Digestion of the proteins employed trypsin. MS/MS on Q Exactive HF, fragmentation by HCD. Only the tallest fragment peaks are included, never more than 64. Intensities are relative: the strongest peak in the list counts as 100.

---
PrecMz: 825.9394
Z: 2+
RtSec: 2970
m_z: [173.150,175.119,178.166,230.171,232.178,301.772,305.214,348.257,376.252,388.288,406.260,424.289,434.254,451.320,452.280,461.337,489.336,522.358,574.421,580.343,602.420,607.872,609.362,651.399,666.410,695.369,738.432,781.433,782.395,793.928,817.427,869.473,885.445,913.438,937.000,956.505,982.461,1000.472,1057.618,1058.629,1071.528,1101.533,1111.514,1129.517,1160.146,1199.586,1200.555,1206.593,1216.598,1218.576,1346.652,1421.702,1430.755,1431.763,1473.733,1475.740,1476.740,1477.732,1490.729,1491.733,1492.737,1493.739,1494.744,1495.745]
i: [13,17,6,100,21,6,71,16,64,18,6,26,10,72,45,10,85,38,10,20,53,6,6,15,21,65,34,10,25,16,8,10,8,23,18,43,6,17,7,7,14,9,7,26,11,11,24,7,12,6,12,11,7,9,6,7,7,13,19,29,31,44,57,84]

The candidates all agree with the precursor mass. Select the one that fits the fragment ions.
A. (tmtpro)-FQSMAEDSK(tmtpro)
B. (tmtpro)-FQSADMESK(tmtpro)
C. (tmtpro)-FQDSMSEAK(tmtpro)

Answer: C, (tmtpro)-FQDSMSEAK(tmtpro). Series b and y, matched ions: 6 for A, 6 for B and 16 for C.

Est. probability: 99%
Ions assigned: {"451.320": "y_1", "305.214": "intact tag", "695.369": "b_3", "452.280": "b_1", "956.505": "y_6", "522.358": "y_2", "738.432": "y_4", "424.289": "a_1", "1129.517": "b_7", "782.395": "b_4", "1200.555": "b_8", "913.438": "b_5", "580.343": "b_2", "1000.472": "b_6", "651.399": "y_3", "1071.528": "y_7", "1199.586": "y_8", "869.473": "y_5", "817.427": "parent-NH3^2", "885.445": "a_5", "1111.514": "b_7-H2O", "982.461": "b_6-H2O"}